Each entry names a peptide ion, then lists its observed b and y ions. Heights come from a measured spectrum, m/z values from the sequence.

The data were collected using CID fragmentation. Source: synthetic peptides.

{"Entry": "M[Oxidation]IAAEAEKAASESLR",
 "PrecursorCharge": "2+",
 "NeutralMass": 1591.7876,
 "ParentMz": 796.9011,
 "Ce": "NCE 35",
 "ions": [[261.127, 7.4, "b2"], [288.203, 2.7, "y2"], [332.164, 19.2, "b3"], [367.196, 1.1, "y7++"], [375.235, 19.8, "y3"], [403.201, 6.4, "b4"], [431.243, 1.2, "y8++"], [466.231, 1.4, "b9++"], [495.764, 1.1, "y9++"], [501.750, 1.1, "b10++"], [504.278, 14.0, "y4"], [531.283, 4.5, "y10++"], [532.244, 11.8, "b5"], [545.266, 0.9, "b11++"], [591.310, 34.5, "y5"], [595.804, 6.0, "y11++"], [603.281, 9.8, "b6"], [609.787, 0.8, "b12++"], [631.323, 22.5, "y12++"], [653.303, 1.6, "b13++"], [662.347, 56.0, "y6"], [666.841, 70.5, "y13++"], [709.845, 2.3, "b14++"], [723.383, 8.7, "y14++"], [732.323, 17.1, "b7"], [733.384, 100.0, "y7"], [860.418, 7.5, "b8"], [861.479, 67.2, "y8"], [931.455, 17.1, "b9"], [990.521, 43.8, "y9"], [1002.492, 13.3, "b10"], [1061.559, 74.2, "y10"], [1089.525, 3.2, "b11"], [1190.601, 34.9, "y11"], [1218.567, 8.1, "b12"], [1261.638, 33.7, "y12"], [1305.599, 1.7, "b13"], [1332.675, 25.9, "y13"], [1418.683, 4.9, "b14"], [1445.759, 1.1, "y14"]]}

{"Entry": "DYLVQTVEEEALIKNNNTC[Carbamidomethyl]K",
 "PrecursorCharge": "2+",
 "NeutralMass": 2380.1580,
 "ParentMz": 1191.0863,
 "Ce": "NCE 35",
 "ions": [[392.182, 11.1, "b3"], [408.191, 4.2, "y3"], [491.250, 7.8, "b4"], [522.234, 6.1, "y4"], [588.314, 2.0, "y10++"], [619.309, 5.8, "b5"], [636.277, 8.7, "y5"], [652.835, 0.9, "y11++"], [717.356, 2.8, "y12++"], [720.356, 7.6, "b6"], [750.320, 46.7, "y6"], [781.878, 2.4, "y13++"], [816.430, 2.0, "b14++"], [819.425, 4.8, "b7"], [831.412, 4.4, "y14++"], [873.451, 2.5, "b15++"], [878.415, 100.0, "y7"], [881.936, 9.0, "y15++"], [930.473, 5.9, "b16++"], [945.965, 12.6, "y16++"], [948.467, 5.6, "b8"], [987.494, 2.3, "b17++"], [991.499, 53.6, "y8"], [995.499, 25.0, "y17++"], [1038.018, 1.4, "b18++"], [1052.041, 8.4, "y18++"], [1077.510, 7.3, "b9"], [1104.583, 38.2, "y9"], [1118.034, 5.3, "b19++"], [1133.573, 46.9, "y19++"], [1175.620, 32.1, "y10"]]}

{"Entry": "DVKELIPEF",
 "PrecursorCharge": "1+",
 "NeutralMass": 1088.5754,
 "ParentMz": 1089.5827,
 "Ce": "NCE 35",
 "ions": [[343.198, 1.2, "b3"], [392.182, 2.5, "y3"], [472.240, 4.4, "b4"], [505.266, 2.3, "y4"], [585.324, 13.4, "b5"], [618.350, 0.4, "y5"], [698.408, 100.0, "b6"], [747.392, 0.6, "y6"], [795.461, 2.1, "b7"], [875.487, 2.8, "y7"], [924.504, 8.5, "b8"], [974.556, 4.1, "y8"]]}

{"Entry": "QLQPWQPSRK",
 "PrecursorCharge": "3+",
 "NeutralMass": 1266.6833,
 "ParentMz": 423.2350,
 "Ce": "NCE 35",
 "ions": [[147.113, 0.5, "y1"], [152.111, 0.2, "y2++"], [242.150, 3.0, "b2"], [244.153, 12.4, "y4++"], [303.214, 0.3, "y2"], [308.182, 1.9, "y5++"], [370.208, 1.6, "b3"], [390.246, 1.3, "y3"], [401.222, 4.2, "y6++"], [449.748, 100.0, "y7++"], [467.261, 0.5, "b4"], [487.299, 45.6, "y4"], [513.778, 16.1, "y8++"], [561.296, 1.4, "b9++"], [570.320, 1.7, "y9++"], [615.357, 6.5, "y5"], [653.341, 1.4, "b5"], [781.399, 0.5, "b6"], [801.437, 0.1, "y6"], [878.452, 0.1, "b7"], [898.489, 0.1, "y7"]]}

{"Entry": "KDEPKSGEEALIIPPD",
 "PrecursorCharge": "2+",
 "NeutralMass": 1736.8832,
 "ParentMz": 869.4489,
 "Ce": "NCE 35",
 "ions": [[244.129, 0.1, "b2"], [328.150, 56.0, "y3"], [373.172, 0.9, "b3"], [436.211, 0.1, "b8++"], [441.234, 3.6, "y4"], [470.225, 0.3, "b4"], [536.251, 0.3, "b10++"], [554.318, 0.7, "y5"], [592.793, 1.0, "b11++"], [598.320, 1.4, "b5"], [649.335, 6.3, "b12++"], [667.403, 1.8, "y6"], [683.367, 0.5, "y13++"], [685.352, 0.6, "b6"], [705.877, 11.3, "b13++"], [738.440, 2.0, "y7"], [742.373, 1.4, "b7"], [747.888, 1.9, "y14++"], [754.404, 15.6, "b14++"], [802.930, 8.7, "b15++"], [805.401, 1.7, "y15++"], [871.416, 0.2, "b8"], [1000.458, 1.1, "b9"], [1053.546, 0.5, "y10"], [1071.495, 1.3, "b10"], [1140.578, 0.8, "y11"], [1184.579, 2.0, "b11"], [1268.673, 0.3, "y12"], [1297.663, 9.9, "b12"], [1365.726, 2.2, "y13"], [1410.747, 100.0, "b13"], [1494.769, 0.9, "y14"], [1507.800, 5.2, "b14"], [1609.796, 0.4, "y15"]]}

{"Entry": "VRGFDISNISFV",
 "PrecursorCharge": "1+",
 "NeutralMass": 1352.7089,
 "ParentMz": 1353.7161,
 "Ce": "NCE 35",
 "ions": [[460.267, 1.4, "b4"], [575.294, 87.2, "b5"], [688.378, 7.4, "b6"], [775.410, 2.1, "b7"], [779.430, 0.2, "y7"], [889.453, 14.2, "b8"], [1002.537, 7.2, "b9"], [1041.525, 0.1, "y9"], [1089.569, 8.4, "b10"], [1098.547, 0.8, "y10"], [1236.637, 19.2, "b11"], [1254.648, 100.0, "y11"]]}

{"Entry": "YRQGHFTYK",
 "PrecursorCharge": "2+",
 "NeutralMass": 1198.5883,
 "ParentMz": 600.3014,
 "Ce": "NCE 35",
 "ions": [[279.650, 0.7, "y4++"], [310.176, 31.0, "y2"], [320.172, 17.3, "b2"], [321.659, 5.5, "b5++"], [348.179, 0.5, "y5++"], [395.193, 8.8, "b6++"], [411.224, 32.8, "y3"], [445.717, 59.1, "b7++"], [448.230, 3.3, "b3"], [505.252, 45.7, "b4"], [518.770, 93.6, "y8++"], [527.249, 100.0, "b8++"], [558.292, 26.5, "y4"], [642.311, 42.2, "b5"], [695.351, 4.5, "y5"], [752.373, 8.7, "y6"], [789.379, 45.1, "b6"], [880.431, 14.4, "y7"], [890.427, 29.6, "b7"], [1036.532, 5.6, "y8"], [1053.490, 28.1, "b8"]]}

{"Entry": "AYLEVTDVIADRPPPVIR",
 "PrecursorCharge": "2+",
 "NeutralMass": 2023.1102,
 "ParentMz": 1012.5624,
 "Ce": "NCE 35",
 "ions": [[288.203, 1.1, "y2"], [348.192, 2.5, "b3"], [387.271, 4.4, "y3"], [477.234, 6.9, "b4"], [484.324, 6.5, "y4"], [510.801, 4.1, "y9++"], [567.343, 5.6, "y10++"], [576.303, 6.9, "b5"], [581.377, 8.1, "y5"], [616.877, 68.6, "y11++"], [674.391, 8.1, "y12++"], [677.350, 4.3, "b6"], [678.430, 100.0, "y6"], [722.378, 2.3, "b13++"], [774.449, 40.2, "y14++"], [792.377, 17.3, "b7"], [819.430, 7.7, "b15++"], [834.531, 86.6, "y7"], [838.970, 7.6, "y15++"], [868.965, 5.3, "b16++"], [891.446, 20.8, "b8"], [895.512, 12.8, "y16++"], [925.507, 3.5, "b17++"], [949.558, 19.2, "y8"], [977.044, 20.3, "y17++"], [1004.530, 12.1, "b9"], [1020.595, 1.7, "y9"], [1075.567, 6.8, "b10"], [1133.679, 3.5, "y10"], [1190.594, 5.9, "b11"], [1232.747, 5.1, "y11"], [1346.695, 39.7, "b12"], [1347.774, 30.7, "y12"], [1443.748, 2.3, "b13"], [1448.822, 1.1, "y13"], [1540.801, 0.3, "b14"], [1547.890, 0.5, "y14"], [1637.853, 0.7, "b15"], [1736.922, 2.2, "b16"], [1850.006, 14.5, "b17"]]}